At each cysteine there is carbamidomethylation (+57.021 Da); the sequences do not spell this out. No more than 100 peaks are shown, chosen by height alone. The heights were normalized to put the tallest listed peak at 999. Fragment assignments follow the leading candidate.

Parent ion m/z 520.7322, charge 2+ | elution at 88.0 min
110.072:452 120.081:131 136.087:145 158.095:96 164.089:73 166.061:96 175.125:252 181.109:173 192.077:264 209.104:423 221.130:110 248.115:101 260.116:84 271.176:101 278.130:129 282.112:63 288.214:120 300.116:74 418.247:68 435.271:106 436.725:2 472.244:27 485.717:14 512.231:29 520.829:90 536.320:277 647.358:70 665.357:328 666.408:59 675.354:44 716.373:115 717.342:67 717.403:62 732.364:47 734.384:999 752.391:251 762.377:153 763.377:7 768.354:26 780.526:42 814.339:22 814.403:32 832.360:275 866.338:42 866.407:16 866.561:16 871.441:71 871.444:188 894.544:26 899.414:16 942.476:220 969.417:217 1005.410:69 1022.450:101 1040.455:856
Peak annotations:
435.271	y3
536.320	y4
665.357	y5
832.360	y6
969.417	y7
209.104	b2
866.338	b7
158.095	y1-17
271.176	y2-17
418.247	y3-17
647.358	y5-18
734.384	y6-98
814.339	y6-18
871.441	y7-98
278.130	b3-98
181.109	a2
1040.455	precursor
110.072	H immonium
120.081	F immonium
Matches:
1) AHS[Phospho]ETFIR	0.50
2) AHS[Phospho]ETFLR	0.50
These differ only by I and L, which have the same mass.
Precursor neutral mass: 1039.450 Da

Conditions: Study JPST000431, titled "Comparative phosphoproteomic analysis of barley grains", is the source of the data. Sample details: organism: Hordeum vulgare; material: seed embryo; extract: phosphopeptide enrichment (HAMMOC). The digesting enzyme was trypsin. Run on TripleTOF 5600.